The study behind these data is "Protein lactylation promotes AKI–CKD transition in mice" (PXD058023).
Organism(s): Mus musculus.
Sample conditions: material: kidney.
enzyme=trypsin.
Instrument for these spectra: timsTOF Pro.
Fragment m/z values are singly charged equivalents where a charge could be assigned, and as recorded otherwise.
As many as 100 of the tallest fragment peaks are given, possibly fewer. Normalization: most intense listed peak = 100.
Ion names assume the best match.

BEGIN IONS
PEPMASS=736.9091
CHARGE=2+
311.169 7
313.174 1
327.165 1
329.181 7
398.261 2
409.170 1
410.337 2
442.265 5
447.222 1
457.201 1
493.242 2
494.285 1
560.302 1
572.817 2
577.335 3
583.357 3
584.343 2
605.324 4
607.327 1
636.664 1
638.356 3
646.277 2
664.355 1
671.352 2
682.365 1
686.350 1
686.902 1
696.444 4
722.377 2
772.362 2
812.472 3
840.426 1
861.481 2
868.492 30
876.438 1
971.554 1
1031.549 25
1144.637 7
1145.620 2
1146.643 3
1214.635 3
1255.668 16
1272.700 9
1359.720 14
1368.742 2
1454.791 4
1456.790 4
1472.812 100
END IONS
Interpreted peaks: 311.169 = b3-H2O; 329.181 = b3; 442.265 = b4; 572.817 = y9++; 577.335 = a5; 583.357 = y4; 605.324 = b5; 671.352 = y11-H2O++; 696.444 = y5; 868.492 = y7; 1031.549 = y8; 1144.637 = y9; 1255.668 = y10-NH3; 1272.700 = y10; 1359.720 = y11; 1472.812 = precursor
Proposed sequence: ISQLYGDLK(cm)HLK
Match probability: 65%
Close rivals: ISQLYGDLKHLK(cm) - 5%
Positional isomers that this scan does not fully resolve.
Observed mass: 1471.804 Da